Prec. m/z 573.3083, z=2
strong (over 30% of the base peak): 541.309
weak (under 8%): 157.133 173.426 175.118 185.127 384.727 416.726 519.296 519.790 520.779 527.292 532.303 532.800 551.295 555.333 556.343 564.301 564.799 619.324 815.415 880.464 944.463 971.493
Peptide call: ALEGRPM(ox)TVR
Assignment confidence: 0.90
Mods: oxidation on M7 | Chemical formula: C47H84N16O15S | Monoisotopic mass: 1144.6023 Da | Precursor mass error: -0.2 ppm | Share of listed intensity explained: 90% | Cleavages seen: 4 of 9 | Measured neutral mass: 1144.602 Da
Ions assigned: precursor-CH4SO++ 541.309, y7++ 416.726, y1 175.118, a2 157.133, precursor-NH3++ 564.799, y7-CH4SO++ 384.727, precursor-H2O++ 564.301, b5 527.292, y5 619.324, b2 185.127, y8-NH3 944.463, b9 971.493, y7-NH3 815.415

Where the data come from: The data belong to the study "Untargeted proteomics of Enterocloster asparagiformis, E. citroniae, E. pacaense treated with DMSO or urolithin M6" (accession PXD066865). Conditions of this sample: material: cell lysate; treatment: vehicle (DMSO); time: 4 h. Cleaved with trypsin. Instrument used: Orbitrap Fusion.